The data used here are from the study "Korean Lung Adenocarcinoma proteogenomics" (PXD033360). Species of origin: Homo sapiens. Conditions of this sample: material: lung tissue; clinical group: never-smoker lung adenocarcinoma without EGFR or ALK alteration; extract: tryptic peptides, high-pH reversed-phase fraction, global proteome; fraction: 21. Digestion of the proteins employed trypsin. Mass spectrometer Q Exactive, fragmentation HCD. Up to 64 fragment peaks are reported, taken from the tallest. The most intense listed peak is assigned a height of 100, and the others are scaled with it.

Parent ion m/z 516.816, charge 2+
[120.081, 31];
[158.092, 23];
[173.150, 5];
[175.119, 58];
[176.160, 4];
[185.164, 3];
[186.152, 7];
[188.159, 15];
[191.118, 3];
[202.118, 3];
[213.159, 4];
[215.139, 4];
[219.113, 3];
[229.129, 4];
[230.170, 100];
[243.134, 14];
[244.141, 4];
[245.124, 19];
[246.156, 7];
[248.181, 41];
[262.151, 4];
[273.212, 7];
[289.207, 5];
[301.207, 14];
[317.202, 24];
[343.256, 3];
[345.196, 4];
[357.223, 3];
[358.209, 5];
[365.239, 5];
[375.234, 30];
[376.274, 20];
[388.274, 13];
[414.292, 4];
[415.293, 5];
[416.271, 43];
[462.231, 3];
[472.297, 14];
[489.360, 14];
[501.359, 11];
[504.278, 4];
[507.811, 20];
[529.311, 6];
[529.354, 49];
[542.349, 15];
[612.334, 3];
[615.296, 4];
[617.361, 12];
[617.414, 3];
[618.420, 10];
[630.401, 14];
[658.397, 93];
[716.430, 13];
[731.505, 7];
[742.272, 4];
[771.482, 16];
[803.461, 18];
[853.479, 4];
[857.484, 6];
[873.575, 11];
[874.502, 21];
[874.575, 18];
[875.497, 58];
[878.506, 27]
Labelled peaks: y1-NH3 = 158.09, y1 = 175.12, int VI-CO = 185.16, int VI = 213.16, int IE-CO = 215.14, cleaved tag = 230.17, int IE = 243.13, y2-H2O = 244.14, y2-NH3 = 245.12, y2 = 262.15, a1 = 289.21, b1 = 317.20, y3-H2O = 357.22, y3-NH3 = 358.21, y3 = 375.23, a2 = 388.27, b2 = 416.27, a3 = 501.36, y4 = 504.28, prec-H2O^2 = 507.81, b3 = 529.35, y5 = 617.36, a4 = 630.40, b4 = 658.40, y6 = 716.43, b5 = 771.48
Assignment: (tmt)-SVIEISR (prob. 0.80) / (tmt)-SVIELSR (prob. 0.15)
I/L variants: identical fragment masses.
Precursor neutral mass: 1031.617 Da